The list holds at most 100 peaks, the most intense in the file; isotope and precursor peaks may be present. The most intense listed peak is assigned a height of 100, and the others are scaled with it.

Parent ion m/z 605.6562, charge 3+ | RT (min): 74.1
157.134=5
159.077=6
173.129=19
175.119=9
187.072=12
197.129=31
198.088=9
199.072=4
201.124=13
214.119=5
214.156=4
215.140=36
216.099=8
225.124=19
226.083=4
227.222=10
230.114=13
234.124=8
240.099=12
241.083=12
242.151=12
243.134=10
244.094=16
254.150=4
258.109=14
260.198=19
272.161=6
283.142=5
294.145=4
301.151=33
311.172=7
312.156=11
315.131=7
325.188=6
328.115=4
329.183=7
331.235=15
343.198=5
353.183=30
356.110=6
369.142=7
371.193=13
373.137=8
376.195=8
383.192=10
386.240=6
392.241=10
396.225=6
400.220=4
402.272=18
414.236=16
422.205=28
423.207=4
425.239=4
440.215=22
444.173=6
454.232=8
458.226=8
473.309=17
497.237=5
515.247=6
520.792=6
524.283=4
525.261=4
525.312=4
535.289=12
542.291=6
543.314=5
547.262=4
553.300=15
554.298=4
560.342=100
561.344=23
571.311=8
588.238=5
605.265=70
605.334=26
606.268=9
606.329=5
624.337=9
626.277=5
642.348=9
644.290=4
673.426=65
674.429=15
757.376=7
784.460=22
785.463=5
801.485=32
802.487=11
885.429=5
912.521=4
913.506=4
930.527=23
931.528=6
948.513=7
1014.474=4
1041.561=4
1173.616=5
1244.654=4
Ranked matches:
* ELQSLADQEQISAAAIK, probability 99%
PTMs: none; Precursor error: +2.5 ppm; Matched intensity: 68%; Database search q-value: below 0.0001; Observed mass: 1813.947 Da; Order not fixed by the main ion series: E1-L2, I16-K17
Fragment matches: 159.08 is int. SA; 173.13 is int. SL-CO; 187.07 is int. AD; 198.09 is int. QS-H2O; 201.12 is int. SL; 214.12 is int. AAA; 214.16 is int. LQ-CO; 215.14 is a2; 216.10 is int. QS; 225.12 is b2-H2O; 230.11 is int. SAA; 240.10 is int. QE-H2O; 242.15 is int. LQ; 243.13 is b2; 244.09 is int. DQ; 258.11 is int. QE; 260.20 is y2; 272.16 is y6-NH3++; 301.15 is int. SAAA; 311.17 is int. LQS-H2O; 315.13 is int. ADQ; 329.18 is int. LQS; 331.24 is y3; 343.20 is a3; 353.18 is b3-H2O; 371.19 is b3; 373.14 is int. DQE; 392.24 is y8-H2O++; 400.22 is int. QSLA; 402.27 is y4; 440.22 is b4-H2O; 444.17 is int. ADQE; 458.23 is b4; 473.31 is y5; 520.79 is y10-H2O++; 543.31 is y6-NH3; 553.30 is b5-H2O; 554.30 is b5-H2O isotope; 560.34 is y6; 561.34 is y6 isotope; 571.31 is b5; 624.34 is b6-H2O; 642.35 is b6; 673.43 is y7; 674.43 is y7 isotope; 757.38 is b7; 784.46 is y8-NH3; 785.46 is y8-NH3 isotope; 801.49 is y8; 802.49 is y8 isotope; 885.43 is b8; 912.52 is y9-H2O; 913.51 is y9-NH3; 930.53 is y9; 931.53 is y9 isotope; 1014.47 is b9; 1041.56 is y10-NH3; 1173.62 is y11; 1244.65 is y12

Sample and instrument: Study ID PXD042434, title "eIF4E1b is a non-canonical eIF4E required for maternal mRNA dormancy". This sample is of Danio rerio origin. Enzymatic digestion was performed using trypsin. Peptide fragmentation: HCD.